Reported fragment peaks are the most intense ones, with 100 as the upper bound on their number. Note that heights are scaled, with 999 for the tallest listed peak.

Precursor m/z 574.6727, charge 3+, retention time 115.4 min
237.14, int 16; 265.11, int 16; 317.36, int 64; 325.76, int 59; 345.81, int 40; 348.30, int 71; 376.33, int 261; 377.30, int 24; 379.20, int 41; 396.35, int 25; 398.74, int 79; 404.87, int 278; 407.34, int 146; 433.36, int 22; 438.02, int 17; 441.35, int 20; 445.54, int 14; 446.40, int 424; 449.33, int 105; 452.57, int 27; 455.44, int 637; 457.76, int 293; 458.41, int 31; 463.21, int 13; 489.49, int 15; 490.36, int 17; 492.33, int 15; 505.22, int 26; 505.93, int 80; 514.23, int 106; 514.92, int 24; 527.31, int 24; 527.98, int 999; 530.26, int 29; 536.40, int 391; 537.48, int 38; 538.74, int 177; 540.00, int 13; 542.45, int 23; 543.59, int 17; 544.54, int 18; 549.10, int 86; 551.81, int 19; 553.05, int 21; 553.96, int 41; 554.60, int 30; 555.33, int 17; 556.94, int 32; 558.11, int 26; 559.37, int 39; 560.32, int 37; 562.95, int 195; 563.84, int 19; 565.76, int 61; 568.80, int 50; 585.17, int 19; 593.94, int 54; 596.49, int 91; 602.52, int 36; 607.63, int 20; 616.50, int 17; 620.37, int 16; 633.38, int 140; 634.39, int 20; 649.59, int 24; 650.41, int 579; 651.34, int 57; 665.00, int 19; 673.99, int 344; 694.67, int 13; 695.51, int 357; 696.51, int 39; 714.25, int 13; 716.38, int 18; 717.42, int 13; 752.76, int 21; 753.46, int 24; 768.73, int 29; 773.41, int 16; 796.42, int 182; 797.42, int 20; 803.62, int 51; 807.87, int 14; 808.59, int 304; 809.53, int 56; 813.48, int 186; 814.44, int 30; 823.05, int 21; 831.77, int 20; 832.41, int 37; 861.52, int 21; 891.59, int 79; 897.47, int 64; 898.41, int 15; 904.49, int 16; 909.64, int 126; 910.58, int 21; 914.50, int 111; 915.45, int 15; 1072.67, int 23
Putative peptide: (tmt)-VAPVVITYNC(cam)K(tmt)
ID confidence: 99%
Modified residues: a TMT 6/10/11-plex tag on the N-terminus, carbamidomethylation on C10 and a TMT 6/10/11-plex tag on K11; Theoretical neutral mass: 1720.9952 Da; Precursor mass error: +0.6 ppm; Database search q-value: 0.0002; Protein match: Paladin (PALD1, Q9ULE6); Protein positions: 56-66; Organism: Homo sapiens; Order taken from the database: V1-V4
Ion assignments: y1 376.33 | y2 536.40 | y3 650.41 | y3++ 325.76 | y4 813.48 | y4++ 407.34 | y5 914.50 | y5++ 457.76 | y6++ 514.23 | b4 596.49 | b5 695.51 | b5++ 348.30 | b6 808.59 | b6++ 404.87 | b7 909.64 | b7++ 455.44 | b8 1072.67 | b9++ 593.94 | b10++ 673.99 | y3-NH3 633.38 | y4-NH3 796.42 | b7-H2O 891.59 | b7-H2O++ 446.40 | b8-H2O++ 527.98 | y1 M+1 377.30 | y2 M+1 537.48 | y3-NH3 M+1 634.39 | y3 M+1 651.34 | b5 M+1 696.51 | y4-NH3 M+1 797.42 | b6 M+1 809.53 | y4 M+1 814.44 | b7 M+1 910.58 | y5 M+1 915.45

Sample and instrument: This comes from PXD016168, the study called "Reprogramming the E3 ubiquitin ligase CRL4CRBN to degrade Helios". Sample origin: Homo sapiens. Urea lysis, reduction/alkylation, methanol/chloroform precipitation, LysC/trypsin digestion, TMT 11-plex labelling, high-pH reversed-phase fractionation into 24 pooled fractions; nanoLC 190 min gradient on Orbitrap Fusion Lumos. The sample: run type: fraction series; strain: Jurkat; material: cells; health: T-cell acute lymphoblastic leukemia cell line; time: 4 hours; tmt channels: vehicle (DMSO) x3, ALV1 1 µM, ALV2 1 µM; fraction: 7. Peptides were produced with trypsin as the protease. MS2 spectra: CID, acquired on Orbitrap Fusion Lumos. Low-resolution MS/MS; allow 0.5 m/z on fragment masses.